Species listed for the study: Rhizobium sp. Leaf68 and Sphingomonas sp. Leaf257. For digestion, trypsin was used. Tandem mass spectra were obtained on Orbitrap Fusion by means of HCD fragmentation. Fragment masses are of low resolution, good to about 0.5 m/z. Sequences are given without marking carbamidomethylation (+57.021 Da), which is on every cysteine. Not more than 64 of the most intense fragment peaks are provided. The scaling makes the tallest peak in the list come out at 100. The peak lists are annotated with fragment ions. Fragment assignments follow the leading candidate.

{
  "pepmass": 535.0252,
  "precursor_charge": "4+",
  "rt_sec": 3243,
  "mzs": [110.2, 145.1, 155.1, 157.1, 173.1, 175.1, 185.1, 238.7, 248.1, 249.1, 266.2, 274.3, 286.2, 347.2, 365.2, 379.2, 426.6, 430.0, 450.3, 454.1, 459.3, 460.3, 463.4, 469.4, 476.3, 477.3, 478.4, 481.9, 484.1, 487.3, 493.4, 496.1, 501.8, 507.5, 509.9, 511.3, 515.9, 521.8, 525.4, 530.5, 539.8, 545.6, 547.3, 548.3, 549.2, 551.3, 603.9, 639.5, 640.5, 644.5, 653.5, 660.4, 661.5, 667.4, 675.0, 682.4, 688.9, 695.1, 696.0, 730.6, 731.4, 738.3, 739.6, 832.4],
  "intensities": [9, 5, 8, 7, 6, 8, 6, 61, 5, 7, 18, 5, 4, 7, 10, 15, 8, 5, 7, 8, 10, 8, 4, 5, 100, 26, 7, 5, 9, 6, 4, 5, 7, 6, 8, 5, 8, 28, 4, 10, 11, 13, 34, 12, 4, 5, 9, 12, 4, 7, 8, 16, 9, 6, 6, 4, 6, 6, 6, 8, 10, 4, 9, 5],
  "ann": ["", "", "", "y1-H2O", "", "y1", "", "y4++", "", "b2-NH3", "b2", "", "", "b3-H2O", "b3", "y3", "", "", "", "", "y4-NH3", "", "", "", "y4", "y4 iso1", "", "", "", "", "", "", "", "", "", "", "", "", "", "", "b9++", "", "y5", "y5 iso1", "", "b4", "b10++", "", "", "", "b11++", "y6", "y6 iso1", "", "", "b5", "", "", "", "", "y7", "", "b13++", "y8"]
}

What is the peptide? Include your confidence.
HQVWMSHGDKVTALAPGFR 99%

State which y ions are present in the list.
y1, y3, y4, y5, y6, y7 and y8.

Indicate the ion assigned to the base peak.
m/z 476.3 is identified as y4, representing the last 4 residues (PGFR), charge 1+.